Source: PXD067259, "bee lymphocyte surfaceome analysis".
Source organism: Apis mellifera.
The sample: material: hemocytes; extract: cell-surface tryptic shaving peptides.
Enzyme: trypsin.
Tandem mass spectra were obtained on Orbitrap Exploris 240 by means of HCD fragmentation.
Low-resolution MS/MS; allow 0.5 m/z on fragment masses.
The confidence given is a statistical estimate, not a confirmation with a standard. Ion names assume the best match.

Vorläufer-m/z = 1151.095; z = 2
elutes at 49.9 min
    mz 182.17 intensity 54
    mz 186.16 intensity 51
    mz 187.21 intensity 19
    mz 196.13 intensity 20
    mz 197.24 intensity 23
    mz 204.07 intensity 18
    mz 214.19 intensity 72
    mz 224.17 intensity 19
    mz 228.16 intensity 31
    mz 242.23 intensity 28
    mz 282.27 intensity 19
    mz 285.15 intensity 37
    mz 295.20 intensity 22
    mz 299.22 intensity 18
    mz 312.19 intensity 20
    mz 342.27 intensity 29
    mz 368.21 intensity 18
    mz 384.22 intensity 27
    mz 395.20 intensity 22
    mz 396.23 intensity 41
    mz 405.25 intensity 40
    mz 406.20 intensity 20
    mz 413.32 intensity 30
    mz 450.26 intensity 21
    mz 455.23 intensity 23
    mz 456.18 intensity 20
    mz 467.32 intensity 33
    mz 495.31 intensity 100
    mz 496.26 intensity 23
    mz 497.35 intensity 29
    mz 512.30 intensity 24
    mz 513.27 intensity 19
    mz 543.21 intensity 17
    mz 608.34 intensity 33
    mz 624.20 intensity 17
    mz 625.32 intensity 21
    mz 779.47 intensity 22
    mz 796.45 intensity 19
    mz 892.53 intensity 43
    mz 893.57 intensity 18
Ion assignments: 182.17 is y1+, 186.16 is b2+, 282.27 is b3-NH3+, 295.20 is y2+, 299.22 is b3+, 395.20 is b4-H2O+, 396.23 is b4-NH3+, 405.25 is y3-H2O+, 413.32 is b4+, 495.31 is b5-NH3+, 496.26 is b5-NH3+ isotope, 512.30 is b5+, 608.34 is b6-NH3+, 625.32 is b6+, 779.47 is b8-NH3+, 796.45 is b8+, 892.53 is b9-NH3+, 893.57 is b9-NH3+ isotope
Putative peptide: QGLNVLGNIVQGNGDSVNVQLY [0.90]
Modifications: none; Backbone bonds with an ion: 8 of 21; Source protein: Hexamerin 70b (Hex70b, Q6J4Q1); Species: Apis mellifera; Measured neutral mass: 2300.175 Da; Specificity: one end was not made by the enzyme; Order not shown by the fragments: Q1-G2, G7-N8, I9-Q20